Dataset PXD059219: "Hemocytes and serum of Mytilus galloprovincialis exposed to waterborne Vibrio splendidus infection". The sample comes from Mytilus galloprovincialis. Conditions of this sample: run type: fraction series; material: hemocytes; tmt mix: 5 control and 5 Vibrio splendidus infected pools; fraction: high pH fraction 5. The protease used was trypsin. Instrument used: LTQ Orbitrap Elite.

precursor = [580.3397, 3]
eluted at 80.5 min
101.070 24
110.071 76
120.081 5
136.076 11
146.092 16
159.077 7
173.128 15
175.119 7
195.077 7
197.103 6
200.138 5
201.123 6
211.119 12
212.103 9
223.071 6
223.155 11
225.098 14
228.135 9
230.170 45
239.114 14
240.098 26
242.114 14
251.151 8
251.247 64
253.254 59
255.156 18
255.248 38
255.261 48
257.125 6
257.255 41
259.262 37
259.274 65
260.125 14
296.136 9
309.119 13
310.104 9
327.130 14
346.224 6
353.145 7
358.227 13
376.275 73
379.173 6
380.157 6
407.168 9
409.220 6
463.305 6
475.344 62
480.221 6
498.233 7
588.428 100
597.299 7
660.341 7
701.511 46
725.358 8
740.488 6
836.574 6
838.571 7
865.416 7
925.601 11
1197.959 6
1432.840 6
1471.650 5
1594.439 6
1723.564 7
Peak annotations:
ion	m/z
y1	376.28
y2	475.34
y3	588.43
y4	701.51
y5	838.57
y6	925.60
y6 2+	463.31
b2	257.13
b2-H2O	239.11
b2-NH3	240.10
b3-NH3	327.13
b5-H2O	498.23
b6-H2O	597.30
b7-H2O	725.36
a1	101.07
internal SAT-H2O	242.11
internal SAT	260.13
internal ASH	296.14
internal ASHL	409.22
immonium H	110.07
intact tag	230.17
Ranked matches:
1) QQSATVQASHLLVK(tmt) - 0.99
Modifications: a TMT 6/10/11-plex tag on K14 | Chemical formula: C73[13C]4H132N21[15N]O23 | Calculated mass: 1737.9940 Da | Share of listed intensity explained: 47% | Backbone bonds with an ion: 7 of 13 | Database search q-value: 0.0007 | Order not fixed by the main ion series: S3-A8